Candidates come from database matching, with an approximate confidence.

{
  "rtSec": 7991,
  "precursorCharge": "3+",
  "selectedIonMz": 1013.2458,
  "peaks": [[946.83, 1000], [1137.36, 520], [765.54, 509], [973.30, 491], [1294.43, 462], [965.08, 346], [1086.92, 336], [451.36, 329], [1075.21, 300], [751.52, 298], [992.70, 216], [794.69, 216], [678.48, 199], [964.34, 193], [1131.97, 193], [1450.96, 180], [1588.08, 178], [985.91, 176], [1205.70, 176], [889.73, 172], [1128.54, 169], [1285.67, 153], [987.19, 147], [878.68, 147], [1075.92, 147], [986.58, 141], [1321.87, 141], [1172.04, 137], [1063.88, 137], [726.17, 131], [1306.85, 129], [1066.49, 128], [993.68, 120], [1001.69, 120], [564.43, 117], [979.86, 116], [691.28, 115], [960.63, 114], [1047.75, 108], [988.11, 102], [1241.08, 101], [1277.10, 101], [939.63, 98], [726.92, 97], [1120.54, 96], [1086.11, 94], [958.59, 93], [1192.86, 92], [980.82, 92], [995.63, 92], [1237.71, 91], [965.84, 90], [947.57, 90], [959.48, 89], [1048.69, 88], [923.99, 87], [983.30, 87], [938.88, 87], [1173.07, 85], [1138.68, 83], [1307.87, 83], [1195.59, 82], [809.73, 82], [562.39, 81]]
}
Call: ISELDAFLK[TMTpro]EPALNEANLSNLK[TMTpro]
Reliability: near certain
Precursor mass error: +5.4 ppm
Explained intensity: 53%
From protein: Proteasome activator complex subunit 1 (PSME1, Q06323)
Taxon: Homo sapiens
Precursor neutral mass: 3036.716 Da
Fragment matches: y20+++ at 946.83 | b18++ at 1137.36 | y4+ at 765.54 | b21++ at 1294.43 | y1+ at 451.36 | y14++ at 1075.21 | y6+ at 992.70 | y12++ at 794.69 | y3+ at 678.48 | y15++ at 1131.97 | b10+ at 1450.96 | y12+ at 1588.08 | y16++ at 1205.70 | b8+ at 889.73 | y5+ at 878.68 | b9+ at 1321.87 | y7+ at 1063.88 | b10++ at 726.17 | y9+ at 1306.85 | y6+ iso1 at 993.68 | y2+ at 564.43 | y17++ at 1241.08 | y8+ at 1192.86 | b20++ at 1237.71 | b14++ at 923.99 | y9+ iso1 at 1307.87

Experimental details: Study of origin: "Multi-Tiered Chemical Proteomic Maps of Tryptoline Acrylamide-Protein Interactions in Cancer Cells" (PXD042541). The sample originates from Homo sapiens. Sample conditions: strain: Ramos; material: cells. Proteins were proteolysed with trypsin. The experiment used CID for fragmentation. Fragments were measured at unit resolution, so match them within 0.5 m/z.